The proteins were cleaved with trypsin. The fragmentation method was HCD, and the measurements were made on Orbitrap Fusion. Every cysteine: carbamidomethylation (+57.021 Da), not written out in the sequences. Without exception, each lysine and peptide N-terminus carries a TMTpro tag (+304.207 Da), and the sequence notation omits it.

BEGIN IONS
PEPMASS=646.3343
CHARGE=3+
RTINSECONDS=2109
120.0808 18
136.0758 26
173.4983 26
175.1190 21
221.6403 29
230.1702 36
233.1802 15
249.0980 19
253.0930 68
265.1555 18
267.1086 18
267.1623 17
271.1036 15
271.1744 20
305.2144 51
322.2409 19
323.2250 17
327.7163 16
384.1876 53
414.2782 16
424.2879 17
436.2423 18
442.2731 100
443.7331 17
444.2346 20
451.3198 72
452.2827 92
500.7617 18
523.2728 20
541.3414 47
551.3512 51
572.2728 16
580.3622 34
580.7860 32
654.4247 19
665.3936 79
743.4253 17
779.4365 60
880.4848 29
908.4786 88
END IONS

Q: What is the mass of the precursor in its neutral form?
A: Result 1935.981 Da; calc: (m/z − 1.00728) × 3.

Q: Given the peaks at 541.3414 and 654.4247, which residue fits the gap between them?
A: The gap equals 113.0833 and corresponds to leucine or isoleucine (L/I), which has a residue mass of 113.0841.

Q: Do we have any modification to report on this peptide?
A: Negative.

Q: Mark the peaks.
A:
mz,ion
451.32,y1+
580.36,y2+
743.43,y3+
442.27,b1+
221.64,b1++
541.34,b2+
271.17,b2++
654.42,b3+
327.72,b3++
436.24,b5++
414.28,a1+
136.08,immonium Y
305.21,tag ion

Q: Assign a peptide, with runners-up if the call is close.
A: HVLCGYCYEK - high, 99%

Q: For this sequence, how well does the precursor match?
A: The deviation from the calculated m/z of 646.3350 is -1.1 ppm.

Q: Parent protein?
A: Large ribosomal subunit protein bL32m (Mrpl32, D4AEG6), residues 192 to 201.

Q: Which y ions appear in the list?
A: y1, y2 and y3.